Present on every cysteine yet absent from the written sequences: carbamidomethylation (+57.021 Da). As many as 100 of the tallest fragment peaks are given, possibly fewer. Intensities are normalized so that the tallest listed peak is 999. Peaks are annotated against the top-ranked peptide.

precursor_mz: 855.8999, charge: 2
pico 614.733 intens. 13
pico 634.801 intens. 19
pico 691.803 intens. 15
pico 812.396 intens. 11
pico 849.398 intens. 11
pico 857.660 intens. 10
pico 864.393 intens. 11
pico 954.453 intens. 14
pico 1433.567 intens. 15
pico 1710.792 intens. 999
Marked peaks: 691.803 y11(2+) | 1710.792 prec
First choice: TNIDGEKWQAEYEK
Match confidence: 60%
Not ruled out: n/a
Measured neutral mass: 1709.785 Da

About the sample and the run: The biological material was derived from Caulobacter vibrioides NA1000. Recorded for this sample: strain: NA1000; medium: PYE. The digest was prepared with trypsin. Spectrometer: timsTOF Pro.